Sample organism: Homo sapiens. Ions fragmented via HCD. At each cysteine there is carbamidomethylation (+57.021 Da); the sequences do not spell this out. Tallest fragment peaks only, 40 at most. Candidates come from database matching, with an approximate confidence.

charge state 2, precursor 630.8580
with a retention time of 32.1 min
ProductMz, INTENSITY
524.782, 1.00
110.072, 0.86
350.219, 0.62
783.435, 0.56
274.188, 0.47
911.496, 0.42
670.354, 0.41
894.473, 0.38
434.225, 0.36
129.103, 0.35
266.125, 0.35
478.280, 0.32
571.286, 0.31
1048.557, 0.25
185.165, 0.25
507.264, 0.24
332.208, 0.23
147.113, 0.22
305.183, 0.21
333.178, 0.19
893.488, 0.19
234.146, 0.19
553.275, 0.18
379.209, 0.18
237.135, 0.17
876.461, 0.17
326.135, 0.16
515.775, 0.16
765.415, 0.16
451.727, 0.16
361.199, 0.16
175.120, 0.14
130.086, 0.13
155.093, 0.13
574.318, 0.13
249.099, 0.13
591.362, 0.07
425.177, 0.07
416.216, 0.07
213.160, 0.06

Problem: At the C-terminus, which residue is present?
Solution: Lysine, i.e. K.

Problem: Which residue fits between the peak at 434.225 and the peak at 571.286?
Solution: The distance between the peaks is 137.061, which fits the residue mass of histidine (H), 137.059.

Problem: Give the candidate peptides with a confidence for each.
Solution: IVHQIVHTGEK
Assignment confidence: 99%
Lower-ranked matches: none found

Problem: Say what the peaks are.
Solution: immonium H = 110.072 | y1-H2O+ = 129.103 | y1-NH3+ = 130.086 | y1+ = 147.113 | a2+ = 185.165 | b2+ = 213.160 | internal-VH = 237.135 | internal-HQ = 266.125 | b3-H2O+ = 332.208 | y3+ = 333.178 | b3+ = 350.219 | internal-HQI = 379.209 | y4-H2O+ = 416.216 | internal-HTGE = 425.177 | y4+ = 434.225 | b4+ = 478.280 | y9-H2O++ = 515.775 | y9++ = 524.782 | y5-H2O+ = 553.275 | y5+ = 571.286 | y10++ = 574.318 | b5+ = 591.362 | y6+ = 670.354 | y7+ = 783.435 | y8-H2O+ = 893.488 | y8-NH3+ = 894.473 | y8+ = 911.496 | y9+ = 1048.557

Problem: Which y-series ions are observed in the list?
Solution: y1, y3, y4, y5, y6, y7, y8, y9 and y10.

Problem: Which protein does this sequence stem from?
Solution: Endothelial zinc finger protein induced by tumor necrosis factor alpha (ZNF71, Q9NQZ8), residues 398 to 408.

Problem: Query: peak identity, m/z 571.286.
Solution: m/z 571.286 corresponds to y5+, i.e. the last 5 residues (HTGEK), charge 1+.